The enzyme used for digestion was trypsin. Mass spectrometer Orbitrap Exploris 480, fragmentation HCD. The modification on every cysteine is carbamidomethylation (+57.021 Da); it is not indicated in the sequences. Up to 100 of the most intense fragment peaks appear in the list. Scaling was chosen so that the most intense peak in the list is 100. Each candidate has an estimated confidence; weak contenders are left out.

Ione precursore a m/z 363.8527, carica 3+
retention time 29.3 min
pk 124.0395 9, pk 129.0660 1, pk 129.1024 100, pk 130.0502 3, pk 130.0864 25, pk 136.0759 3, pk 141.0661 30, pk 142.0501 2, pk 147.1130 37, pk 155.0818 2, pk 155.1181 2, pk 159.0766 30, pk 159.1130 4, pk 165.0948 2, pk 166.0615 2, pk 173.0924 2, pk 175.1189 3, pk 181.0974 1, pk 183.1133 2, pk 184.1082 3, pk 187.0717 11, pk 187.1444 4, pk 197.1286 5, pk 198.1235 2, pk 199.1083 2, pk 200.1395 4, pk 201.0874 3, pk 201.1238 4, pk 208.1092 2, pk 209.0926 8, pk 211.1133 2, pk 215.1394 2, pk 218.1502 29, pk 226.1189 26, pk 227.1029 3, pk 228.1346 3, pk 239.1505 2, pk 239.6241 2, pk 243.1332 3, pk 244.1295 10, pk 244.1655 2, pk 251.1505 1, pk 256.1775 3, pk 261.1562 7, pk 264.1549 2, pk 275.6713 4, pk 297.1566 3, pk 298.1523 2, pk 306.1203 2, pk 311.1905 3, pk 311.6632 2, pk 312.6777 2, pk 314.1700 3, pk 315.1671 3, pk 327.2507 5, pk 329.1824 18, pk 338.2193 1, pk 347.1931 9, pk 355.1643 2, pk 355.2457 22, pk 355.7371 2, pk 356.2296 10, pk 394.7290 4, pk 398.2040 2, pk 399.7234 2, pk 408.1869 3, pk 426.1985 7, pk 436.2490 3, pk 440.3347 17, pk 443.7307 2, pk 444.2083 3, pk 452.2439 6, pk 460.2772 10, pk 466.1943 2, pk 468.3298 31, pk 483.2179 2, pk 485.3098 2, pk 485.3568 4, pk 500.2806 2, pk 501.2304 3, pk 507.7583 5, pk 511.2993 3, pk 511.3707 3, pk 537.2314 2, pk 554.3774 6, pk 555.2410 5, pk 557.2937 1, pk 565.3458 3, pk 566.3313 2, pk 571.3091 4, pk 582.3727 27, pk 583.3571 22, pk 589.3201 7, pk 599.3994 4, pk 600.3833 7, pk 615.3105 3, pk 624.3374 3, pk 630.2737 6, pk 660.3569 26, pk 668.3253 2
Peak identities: y1+ (147.1130); y2+ (218.1502); y3+ (347.1931); y4+ (460.2772); y5+ (589.3201); y6+ (660.3569); y7++ (394.7290); y8++ (452.2439); b2+ (187.0717); b5+ (501.2304); b6+ (630.2737); y1-H2O+ (129.1024); y1-NH3+ (130.0864); y2-H2O+ (200.1395); y2-NH3+ (201.1238); y3-H2O+ (329.1824); y3-H2O++ (165.0948); y5-H2O+ (571.3091); y8-NH3++ (443.7307); y9-H2O++ (507.7583); b5-H2O+ (483.2179); a2+ (159.0766); AEI internal (314.1700); DKA internal (315.1671); EDKA internal (444.2083)
Peptide matches:
  GEDKAEIEAK - 99%
Molecular formula: C45H76N12O19
Explained intensity: 48%
Order not shown by the fragments: G1-E2